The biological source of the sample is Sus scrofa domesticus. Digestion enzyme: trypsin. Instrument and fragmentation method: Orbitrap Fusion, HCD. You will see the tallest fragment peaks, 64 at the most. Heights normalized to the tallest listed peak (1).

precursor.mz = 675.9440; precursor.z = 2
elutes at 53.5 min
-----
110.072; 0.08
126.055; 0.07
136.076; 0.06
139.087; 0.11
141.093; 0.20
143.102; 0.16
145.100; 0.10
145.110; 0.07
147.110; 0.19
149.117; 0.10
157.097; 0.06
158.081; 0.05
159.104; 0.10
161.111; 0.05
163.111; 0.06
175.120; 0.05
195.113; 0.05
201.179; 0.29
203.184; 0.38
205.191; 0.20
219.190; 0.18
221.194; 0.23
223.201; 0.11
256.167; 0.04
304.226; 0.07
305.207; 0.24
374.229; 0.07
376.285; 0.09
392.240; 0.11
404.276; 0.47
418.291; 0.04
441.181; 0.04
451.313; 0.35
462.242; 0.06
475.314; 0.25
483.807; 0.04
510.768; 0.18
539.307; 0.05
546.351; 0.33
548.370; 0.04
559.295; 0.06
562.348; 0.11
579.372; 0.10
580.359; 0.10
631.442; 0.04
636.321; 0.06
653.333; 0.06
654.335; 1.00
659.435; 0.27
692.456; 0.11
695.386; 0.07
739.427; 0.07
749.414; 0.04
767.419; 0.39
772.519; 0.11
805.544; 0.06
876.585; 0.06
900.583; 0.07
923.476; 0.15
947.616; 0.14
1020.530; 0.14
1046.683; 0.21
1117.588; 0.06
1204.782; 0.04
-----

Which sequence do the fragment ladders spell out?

The precursor's neutral mass is 1349.873 Da, given m/z 675.9440 and charge 2+.

y series, read from the C-terminus, beginning at water plus a proton (19.018):
y1 451.313: +432.295 = K(+304.21)
y2 579.372: +128.059 = Q
y3 692.456: +113.084 = L/I
y4 805.544: +113.088 = L/I
y5 876.585: +71.041 = A
y6 947.616: +71.031 = A
The gap from the last y ion to the whole peptide (MH+) is 403.26, which corresponds to V with the terminal +304.21

b ladder, starting at 1.007 for a proton, read from the N-terminus:
b1 404.276: +403.269 = V with the terminal +304.21
b2 475.314: +71.038 = A
b3 546.351: +71.037 = A
b4 659.435: +113.084 = L/I
b5 772.519: +113.084 = L/I
b6 900.583: +128.064 = Q
From the end of the b ladder to the whole peptide (MH+, less water): 432.29 = K(+304.21)

The peptide assignment is (+304.21)-VAALLQK(+304.21), for which the calculated mass is 1349.886 Da. The ladders do not distinguish L from I.

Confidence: 0.99
Interpreted peaks: {"a1": 376.285, "b1": 404.276, "y1": 451.313, "b2": 475.314, "b3": 546.351, "y2-NH3": 562.348, "y2": 579.372, "a4": 631.442, "b4": 659.435, "y3": 692.456, "b5": 772.519, "y4": 805.544, "y5": 876.585, "b6": 900.583, "y6": 947.616}